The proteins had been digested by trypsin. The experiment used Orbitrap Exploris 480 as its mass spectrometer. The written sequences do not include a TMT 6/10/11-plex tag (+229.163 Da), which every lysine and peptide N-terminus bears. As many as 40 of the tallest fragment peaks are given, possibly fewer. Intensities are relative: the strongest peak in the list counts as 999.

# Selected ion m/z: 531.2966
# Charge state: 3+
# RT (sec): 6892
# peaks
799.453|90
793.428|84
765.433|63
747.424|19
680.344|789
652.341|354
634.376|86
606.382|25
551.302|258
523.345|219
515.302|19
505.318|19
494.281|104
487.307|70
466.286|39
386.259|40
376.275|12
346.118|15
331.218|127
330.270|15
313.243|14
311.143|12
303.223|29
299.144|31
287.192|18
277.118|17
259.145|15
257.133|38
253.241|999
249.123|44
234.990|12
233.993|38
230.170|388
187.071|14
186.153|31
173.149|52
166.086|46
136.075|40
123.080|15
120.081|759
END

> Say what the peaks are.
F immonium: 120.081
Y immonium: 136.075
y1: 166.086
GE internal: 187.071
intact tag: 230.170
FE-28 internal: 249.123
FE internal: 277.118
a1: 303.223
b1: 331.218
a2: 466.286
EK internal: 487.307
b2: 494.281
y2: 523.345
b3: 551.302
y3-18: 634.376
b4: 680.344
a5: 765.433
b5: 793.428
y4: 799.453

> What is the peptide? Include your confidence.
1) TYGEIFEKF 99%

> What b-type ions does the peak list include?
b1, b2, b3, b4 and b5.

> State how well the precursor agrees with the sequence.
The expected m/z is 531.2973, making the error -1.2 ppm.